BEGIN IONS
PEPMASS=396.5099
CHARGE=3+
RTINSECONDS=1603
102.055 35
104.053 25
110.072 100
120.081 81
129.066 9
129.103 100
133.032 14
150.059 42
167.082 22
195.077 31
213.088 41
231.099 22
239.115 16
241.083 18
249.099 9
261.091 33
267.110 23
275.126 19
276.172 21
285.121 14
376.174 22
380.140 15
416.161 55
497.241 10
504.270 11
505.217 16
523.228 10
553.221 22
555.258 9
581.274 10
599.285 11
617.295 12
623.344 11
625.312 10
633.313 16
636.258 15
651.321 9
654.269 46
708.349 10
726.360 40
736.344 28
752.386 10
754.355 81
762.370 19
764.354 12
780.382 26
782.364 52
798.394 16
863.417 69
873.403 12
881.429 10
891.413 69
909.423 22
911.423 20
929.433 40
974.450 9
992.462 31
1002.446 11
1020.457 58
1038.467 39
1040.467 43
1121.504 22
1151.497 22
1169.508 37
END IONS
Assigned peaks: 102.06: a1, 104.05: immonium M, 110.07: immonium H, 120.08: immonium F, 150.06: y1, 231.10: a2, 239.12: int TH, 241.08: b2-H2O, 249.10: int HE-H2O, 261.09: y2-H2O, 267.11: int HE, 275.13: int HH, 276.17: int FK, 376.17: int THH, 416.16: y3, 504.27: int KTHH, 505.22: int THHE, 553.22: y4, 617.30: b5-H2O, 636.26: y5-H2O, 654.27: y5, 754.36: b6-H2O, 764.35: y6-H2O, 782.36: y6, 881.43: a7, 891.41: b7-H2O, 909.42: b7, 911.42: y7-H2O, 929.43: y7, 1020.46: b8-H2O, 1038.47: b8, 1040.47: y8-H2O
Peptide: EEFKTHHEM (very high, 99%)
Modifications: none | Chemical formula: C51H74N14O17S | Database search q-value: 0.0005 | Species: Homo sapiens | Observed mass: 1186.508 Da | Residues the ladder does not order: none

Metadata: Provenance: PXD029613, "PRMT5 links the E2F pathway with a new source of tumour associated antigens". The sample analysed here came from Homo sapiens. Conditions of this sample: strain: HCT116; material: colon cancer cells. Digestion enzyme: none used. Spectra were acquired on Orbitrap Fusion Lumos.